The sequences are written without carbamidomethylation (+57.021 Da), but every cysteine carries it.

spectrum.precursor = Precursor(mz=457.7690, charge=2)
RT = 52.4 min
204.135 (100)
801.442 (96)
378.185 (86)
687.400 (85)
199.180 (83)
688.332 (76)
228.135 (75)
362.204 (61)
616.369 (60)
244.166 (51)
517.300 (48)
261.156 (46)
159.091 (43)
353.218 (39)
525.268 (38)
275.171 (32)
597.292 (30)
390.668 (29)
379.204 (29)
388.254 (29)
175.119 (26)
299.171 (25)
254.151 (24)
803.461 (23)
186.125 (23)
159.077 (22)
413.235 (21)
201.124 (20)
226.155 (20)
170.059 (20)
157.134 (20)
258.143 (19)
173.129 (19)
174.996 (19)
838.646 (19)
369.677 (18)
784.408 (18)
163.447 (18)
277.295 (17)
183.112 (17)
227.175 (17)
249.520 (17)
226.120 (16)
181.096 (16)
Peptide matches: unidentified
Precursor neutral mass: 913.523 Da

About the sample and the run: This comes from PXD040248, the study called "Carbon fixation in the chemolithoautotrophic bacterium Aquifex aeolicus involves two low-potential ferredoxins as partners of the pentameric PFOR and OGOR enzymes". The origin of the sample is Aquifex aeolicus. Sample conditions: strain: VF5; material: cells; medium: SME mineral medium with H2/CO2 and thiosulfate; time: late exponential phase; extract: soluble fraction. Protease used: trypsin. Fragmentation was carried out by HCD, with Q Exactive as the instrument.